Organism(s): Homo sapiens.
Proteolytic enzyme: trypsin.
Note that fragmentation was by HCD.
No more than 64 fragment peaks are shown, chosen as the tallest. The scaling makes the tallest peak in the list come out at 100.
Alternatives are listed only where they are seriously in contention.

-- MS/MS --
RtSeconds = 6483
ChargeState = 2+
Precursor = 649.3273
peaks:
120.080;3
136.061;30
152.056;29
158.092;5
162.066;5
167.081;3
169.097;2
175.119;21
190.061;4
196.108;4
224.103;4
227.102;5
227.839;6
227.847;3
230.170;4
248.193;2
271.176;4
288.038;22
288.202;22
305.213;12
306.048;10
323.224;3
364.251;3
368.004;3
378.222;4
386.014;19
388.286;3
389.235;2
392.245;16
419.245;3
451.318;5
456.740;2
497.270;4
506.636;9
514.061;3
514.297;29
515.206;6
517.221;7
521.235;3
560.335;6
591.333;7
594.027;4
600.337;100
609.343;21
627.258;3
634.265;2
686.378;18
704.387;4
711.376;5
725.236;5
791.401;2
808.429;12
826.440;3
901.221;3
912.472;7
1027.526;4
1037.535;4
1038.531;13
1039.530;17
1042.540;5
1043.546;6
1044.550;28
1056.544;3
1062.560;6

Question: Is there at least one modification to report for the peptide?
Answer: The answer is yes: a TMTpro tag on the N-terminus and phosphorylation on S5.

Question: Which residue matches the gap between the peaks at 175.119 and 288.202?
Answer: Difference 113.083, in line with leucine or isoleucine (L/I) (residue mass 113.084).

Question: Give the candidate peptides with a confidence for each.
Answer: [TMTpro]-SPAGS[Phospho]PELR
Confidence: 0.99

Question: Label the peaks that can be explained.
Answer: p-H3PO4^2+ 600.337, y4 514.297, y2 288.202, y1 175.119, b5-H3PO4 686.378, b1 392.245, tag ion 305.213, y8-H3PO4 808.429, b7-H3PO4 912.472, b3 560.335, internal-PE 227.102, y7-H3PO4 711.376, y1-NH3 158.092, y4-NH3 497.270, y2-NH3 271.176, a1 364.251, internal-PA 169.097

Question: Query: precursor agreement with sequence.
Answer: The theoretical m/z is 649.3273, which gives an error of +0.1 ppm.

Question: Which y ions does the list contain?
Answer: y1, y2 and y4.

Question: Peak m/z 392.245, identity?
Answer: The ion at m/z 392.245 is b1, corresponding to the first residue (S), charge 1+.